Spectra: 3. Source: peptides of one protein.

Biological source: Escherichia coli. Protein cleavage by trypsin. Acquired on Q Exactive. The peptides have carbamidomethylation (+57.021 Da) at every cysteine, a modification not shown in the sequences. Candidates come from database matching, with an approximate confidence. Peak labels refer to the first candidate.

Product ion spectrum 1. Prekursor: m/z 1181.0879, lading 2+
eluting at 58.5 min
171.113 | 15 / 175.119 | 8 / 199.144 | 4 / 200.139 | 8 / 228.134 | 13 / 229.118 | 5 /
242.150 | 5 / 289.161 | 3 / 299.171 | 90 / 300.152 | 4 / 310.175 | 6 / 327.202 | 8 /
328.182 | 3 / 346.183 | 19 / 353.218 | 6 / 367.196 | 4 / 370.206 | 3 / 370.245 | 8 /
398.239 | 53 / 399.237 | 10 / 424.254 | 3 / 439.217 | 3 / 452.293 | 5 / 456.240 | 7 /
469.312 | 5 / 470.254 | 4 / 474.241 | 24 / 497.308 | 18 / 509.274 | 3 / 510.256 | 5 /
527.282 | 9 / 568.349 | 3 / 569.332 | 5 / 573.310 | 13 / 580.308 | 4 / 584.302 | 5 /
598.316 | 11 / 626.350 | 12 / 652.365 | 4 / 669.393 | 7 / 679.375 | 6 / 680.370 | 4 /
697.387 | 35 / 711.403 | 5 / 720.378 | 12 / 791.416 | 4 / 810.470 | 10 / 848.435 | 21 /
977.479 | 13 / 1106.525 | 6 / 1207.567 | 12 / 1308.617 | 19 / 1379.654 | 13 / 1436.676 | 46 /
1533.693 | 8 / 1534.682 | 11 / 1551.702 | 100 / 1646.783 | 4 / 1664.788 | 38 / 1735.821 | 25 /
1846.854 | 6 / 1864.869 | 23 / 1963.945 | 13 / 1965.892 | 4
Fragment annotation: y(1) (175.12) | y(2) (289.16) | y(3) (346.18) | y(4) (474.24) | y(5) (573.31) | y(6) (720.38) | y(7) (791.42) | y(8) (848.44) | y(9) (977.48) | y(10) (1106.53) | y(11) (1207.57) | y(12) (1308.62) | y(13) (1379.65) | y(14) (1436.68) | y(15) (1551.70) | y(16) (1664.79) | y(17) (1735.82) | y(18) (1864.87) | y(19) (1963.95) | b(2) (171.11) | b(3) (299.17) | b(4) (398.24) | b(5) (497.31) | b(6) (626.35) | b(7) (697.39) | b(8) (810.47) | y(15)-H2O (1533.69) | y(15)-NH3 (1534.68) | y(16)-H2O (1646.78) | y(18)-H2O (1846.85) | b(7)-H2O (679.38) | a(4) (370.25) | a(5) (469.31) | a(7) (669.39) | internal VV (199.14) | internal QV-CO (200.14) | internal QV (228.13) | internal VE (229.12) | internal IQ (242.15) | internal QVV (327.20)
Sequences that fit:
1. GIQVVEAIN(deam)GATTEEGAFVQGNR (confidence 99%)

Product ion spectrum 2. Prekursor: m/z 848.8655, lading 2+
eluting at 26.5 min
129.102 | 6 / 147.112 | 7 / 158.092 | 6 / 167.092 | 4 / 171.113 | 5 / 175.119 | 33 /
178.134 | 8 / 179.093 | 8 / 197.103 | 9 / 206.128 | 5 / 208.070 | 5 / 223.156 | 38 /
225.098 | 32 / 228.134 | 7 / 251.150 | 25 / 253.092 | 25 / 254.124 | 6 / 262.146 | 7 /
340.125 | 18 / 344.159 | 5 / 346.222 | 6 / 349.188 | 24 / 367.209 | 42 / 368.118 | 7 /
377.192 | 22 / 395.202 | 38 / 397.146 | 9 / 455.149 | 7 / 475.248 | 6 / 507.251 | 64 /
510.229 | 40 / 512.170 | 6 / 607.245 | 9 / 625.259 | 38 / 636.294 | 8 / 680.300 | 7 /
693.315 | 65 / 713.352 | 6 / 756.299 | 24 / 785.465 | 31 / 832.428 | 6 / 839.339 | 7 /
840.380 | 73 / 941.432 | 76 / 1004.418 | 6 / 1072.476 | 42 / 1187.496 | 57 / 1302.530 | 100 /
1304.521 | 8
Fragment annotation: y(1) (175.12) | y(2) (262.15) | y(3) (349.19) | y(5) (507.25) | y(6) (636.29) | y(7) (693.32) | y(8) (840.38) | y(9) (941.43) | y(10) (1072.48) | y(11) (1187.50) | y(12) (1302.53) | b(2) (171.11) | b(4) (395.20) | b(5) (510.23) | b(6) (625.26) | b(7) (756.30) | b(9) (1004.42) | y(1)-NH3 (158.09) | b(4)-H2O (377.19) | b(6)-H2O (607.25) | b(8)-H2O (839.34) | a(4) (367.21) | internal SH-CO (197.10) | internal SH (225.10) | internal HN(deam) (253.09) | internal SHN(deam) (340.13) | internal HN(deam)D (368.12) | internal GSHN(deam) (397.15) | internal SHN(deam)D (455.15)
Sequences that fit:
1. LGSHN(deam)DMTFGEGTSSR (confidence 99%)

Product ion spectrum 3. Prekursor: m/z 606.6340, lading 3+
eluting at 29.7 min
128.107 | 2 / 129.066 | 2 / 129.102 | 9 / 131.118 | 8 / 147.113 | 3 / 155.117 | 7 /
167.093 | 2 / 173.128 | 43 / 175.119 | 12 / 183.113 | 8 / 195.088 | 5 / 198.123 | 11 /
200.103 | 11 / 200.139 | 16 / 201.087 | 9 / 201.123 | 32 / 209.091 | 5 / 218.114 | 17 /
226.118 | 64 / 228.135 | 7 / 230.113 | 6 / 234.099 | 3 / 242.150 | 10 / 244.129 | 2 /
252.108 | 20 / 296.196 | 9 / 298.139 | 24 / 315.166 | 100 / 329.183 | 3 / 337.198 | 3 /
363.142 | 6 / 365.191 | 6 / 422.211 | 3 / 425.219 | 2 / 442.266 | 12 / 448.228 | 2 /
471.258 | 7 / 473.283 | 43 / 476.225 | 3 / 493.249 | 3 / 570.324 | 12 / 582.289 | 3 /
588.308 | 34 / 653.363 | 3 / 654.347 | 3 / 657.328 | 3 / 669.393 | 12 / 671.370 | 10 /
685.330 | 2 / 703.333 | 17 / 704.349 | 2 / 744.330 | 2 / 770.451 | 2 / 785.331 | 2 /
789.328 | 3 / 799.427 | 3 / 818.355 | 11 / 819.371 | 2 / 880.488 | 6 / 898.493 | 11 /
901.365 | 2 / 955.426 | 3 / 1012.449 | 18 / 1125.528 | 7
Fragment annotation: y(1) (175.12) | y(5) (473.28) | y(6) (588.31) | y(7) (703.33) | y(9) (955.43) | y(10) (1012.45) | y(11) (1125.53) | b(2) (201.12) | b(4) (442.27) | y(15)-NH3++ (744.33) | b(2)-H2O (183.11) | b(3)-H2O (296.20) | a(2) (173.13) | internal GGI (228.14) | internal GIA (242.15) | internal GGH (252.11) | internal SIQ (329.18) | internal GGHL (365.19)
Sequences that fit:
1. LSIQGGHLGHDN(deam)N(deam)GGIAR (confidence 99%)

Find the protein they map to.
Antigen 43 (flu, P39180).

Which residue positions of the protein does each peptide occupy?
GIQVVEAINGATTEEGAFVQGNR (658-680), LSIQGGHLGHDNNGGIAR (746-763), LGSHNDMTFGEGTSSR (924-939).

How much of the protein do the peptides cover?
57 of 1039 residues, which is 5%.